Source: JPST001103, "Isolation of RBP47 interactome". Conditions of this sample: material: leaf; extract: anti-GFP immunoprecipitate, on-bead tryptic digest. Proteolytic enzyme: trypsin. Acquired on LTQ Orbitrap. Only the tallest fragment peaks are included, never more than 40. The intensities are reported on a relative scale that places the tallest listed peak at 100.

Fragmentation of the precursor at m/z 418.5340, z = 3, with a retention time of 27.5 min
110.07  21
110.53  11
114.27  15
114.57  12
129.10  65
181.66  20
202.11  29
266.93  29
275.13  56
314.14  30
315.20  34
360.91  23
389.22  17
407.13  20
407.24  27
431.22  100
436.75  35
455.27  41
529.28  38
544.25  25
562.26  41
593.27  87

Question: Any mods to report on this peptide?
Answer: Yes. Modification entry: oxidation on M8.

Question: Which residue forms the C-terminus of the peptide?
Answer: Lysine [K].

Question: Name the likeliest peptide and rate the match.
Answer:
1. HHGVMVGM[Oxidation]NQK | 0.99

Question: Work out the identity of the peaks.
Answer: 431.22 b4+, 593.27 y5+, 129.10 y1-H2O+, 275.13 b2+, 562.26 b5+, 314.14 b3-H2O+, 544.25 b5-H2O+, 110.07 imm H, 389.22 y3+

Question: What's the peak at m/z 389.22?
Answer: That's y3+ at m/z 389.22, in other words the last 3 residues (NQK), charge 1+.